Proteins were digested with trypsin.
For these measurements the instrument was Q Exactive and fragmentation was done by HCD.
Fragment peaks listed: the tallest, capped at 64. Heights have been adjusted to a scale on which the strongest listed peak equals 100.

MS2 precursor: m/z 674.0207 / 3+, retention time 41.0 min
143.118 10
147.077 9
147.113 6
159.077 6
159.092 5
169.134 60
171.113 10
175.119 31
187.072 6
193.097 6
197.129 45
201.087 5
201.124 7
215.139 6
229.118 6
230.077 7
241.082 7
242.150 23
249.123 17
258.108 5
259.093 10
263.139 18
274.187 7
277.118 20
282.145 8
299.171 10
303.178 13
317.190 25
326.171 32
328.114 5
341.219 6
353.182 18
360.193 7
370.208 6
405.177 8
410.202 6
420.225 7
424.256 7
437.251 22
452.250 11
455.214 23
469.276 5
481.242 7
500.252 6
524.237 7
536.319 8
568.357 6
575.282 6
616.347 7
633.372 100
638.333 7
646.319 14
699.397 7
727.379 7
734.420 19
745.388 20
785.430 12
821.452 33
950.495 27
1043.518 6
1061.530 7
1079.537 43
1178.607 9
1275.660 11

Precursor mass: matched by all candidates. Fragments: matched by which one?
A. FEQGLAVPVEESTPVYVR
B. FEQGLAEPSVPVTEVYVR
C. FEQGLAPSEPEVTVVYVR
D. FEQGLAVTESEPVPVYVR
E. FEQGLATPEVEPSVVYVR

A (FEQGLAVPVEESTPVYVR).

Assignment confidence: 99%
Peaks accounted for: int(GL-28) 143.12; int(VP-28) 169.13; int(GL) 171.11; y1 175.12; int(VP) 197.13; int(VE-28) 201.12; int(VE) 229.12; int(EE-18) 241.08; int(GLA) 242.15; a2 249.12; int(EQ) 258.11; int(EE) 259.09; int(VY) 263.14; y2 274.19; b2 277.12; int(QGL) 299.17; y5^2 317.19; int(PVE) 326.17; int(GLAV) 341.22; int(PVY) 360.19; int(QGLA) 370.21; b3 405.18; y3-17 420.23; y3 437.25; int(PVEE) 455.21; y4 536.32; b5 575.28; y5-17 616.35; y5 633.37; y11^2 638.33; b6 646.32; b7-18 727.38; y6 734.42; b7 745.39; y7 821.45; y8 950.50; y9-18 1061.53; y9 1079.54; y10 1178.61; y11 1275.66